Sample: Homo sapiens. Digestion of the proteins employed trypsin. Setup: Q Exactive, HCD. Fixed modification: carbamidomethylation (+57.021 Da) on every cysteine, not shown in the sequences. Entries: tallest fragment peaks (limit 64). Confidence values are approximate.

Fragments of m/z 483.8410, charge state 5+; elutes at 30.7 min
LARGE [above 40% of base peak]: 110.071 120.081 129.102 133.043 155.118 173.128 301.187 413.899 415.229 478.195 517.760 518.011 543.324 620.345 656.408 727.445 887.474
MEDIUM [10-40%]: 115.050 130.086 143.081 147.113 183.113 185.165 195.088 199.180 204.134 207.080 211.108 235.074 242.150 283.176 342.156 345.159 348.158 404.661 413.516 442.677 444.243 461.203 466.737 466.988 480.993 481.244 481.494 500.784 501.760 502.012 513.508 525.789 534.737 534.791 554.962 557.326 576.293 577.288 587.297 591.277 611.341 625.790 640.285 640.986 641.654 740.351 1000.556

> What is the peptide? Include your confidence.
M[Oxidation]SIFGHSM[Oxidation]GGHGALICALKNPGK
Confidence in the match: almost certain
Competing matches: none close

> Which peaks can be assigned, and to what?
147.113 -> y1, 204.134 -> y2, 301.187 -> y3, 415.229 -> y4, 543.324 -> y5, 656.408 -> y6, 727.445 -> y7, 887.474 -> y8, 444.243 -> y8++, 1000.556 -> y9, 500.784 -> y9++, 557.326 -> y10++, 576.293 -> y17+++, 640.986 -> y19+++, 235.074 -> b2, 348.158 -> b3, 345.159 -> b6++, 129.102 -> y1-H2O, 130.086 -> y1-NH3, 283.176 -> y3-H2O, 207.080 -> a2, 242.150 -> GAL internal, 342.156 -> FGH internal, 110.071 -> imm H, 120.081 -> imm F, 133.043 -> imm C(cam)